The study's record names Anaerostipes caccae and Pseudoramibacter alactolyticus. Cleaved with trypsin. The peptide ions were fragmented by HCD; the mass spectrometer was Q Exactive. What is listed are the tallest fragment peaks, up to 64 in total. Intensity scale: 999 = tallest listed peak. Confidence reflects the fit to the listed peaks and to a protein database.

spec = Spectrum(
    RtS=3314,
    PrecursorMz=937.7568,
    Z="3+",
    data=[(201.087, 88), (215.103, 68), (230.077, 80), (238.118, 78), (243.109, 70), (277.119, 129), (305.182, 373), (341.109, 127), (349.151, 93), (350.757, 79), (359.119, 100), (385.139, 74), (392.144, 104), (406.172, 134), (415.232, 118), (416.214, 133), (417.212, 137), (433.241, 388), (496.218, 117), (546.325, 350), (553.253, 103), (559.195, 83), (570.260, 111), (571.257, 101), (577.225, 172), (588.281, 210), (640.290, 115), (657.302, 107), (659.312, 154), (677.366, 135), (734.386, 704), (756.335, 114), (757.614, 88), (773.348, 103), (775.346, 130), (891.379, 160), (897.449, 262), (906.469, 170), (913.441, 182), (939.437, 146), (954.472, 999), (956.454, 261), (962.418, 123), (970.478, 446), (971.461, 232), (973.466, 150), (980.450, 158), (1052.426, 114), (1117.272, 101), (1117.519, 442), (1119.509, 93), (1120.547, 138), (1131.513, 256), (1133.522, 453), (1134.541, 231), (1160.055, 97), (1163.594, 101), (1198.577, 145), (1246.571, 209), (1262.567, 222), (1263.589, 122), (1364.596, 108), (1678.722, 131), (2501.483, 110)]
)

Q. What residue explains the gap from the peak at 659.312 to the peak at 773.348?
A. A residue mass of 114.043, that of asparagine (N), matches the observed gap of 114.036.

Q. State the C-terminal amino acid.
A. Lysine [K].

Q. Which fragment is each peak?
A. {"y3+": 305.182, "y4+": 433.241, "y5+": 546.325, "y8+": 913.441, "y9+": 970.478, "y10+": 1133.522, "y11+": 1262.567, "b3+": 243.109, "b6+": 588.281, "b7+": 659.312, "b8+": 773.348, "b10+": 973.466, "b11+": 1120.547, "b13+": 1364.596, "b16+": 1678.722, "y4-H2O+": 415.232, "y4-NH3+": 416.214, "y9-CH4SO+": 906.469, "y11-CH4SO+": 1198.577, "b6-H2O+": 570.260, "b6-NH3+": 571.257, "b8-NH3+": 756.335, "b10-NH3+": 956.454, "internal-EDN-H2O": 341.109, "internal-EDN": 359.119, "internal-FED": 392.144, "internal-PTFA": 417.212}

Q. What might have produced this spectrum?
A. GQGPTFANSLFEDNAEYGYGM[Oxidation]LQGTK - firm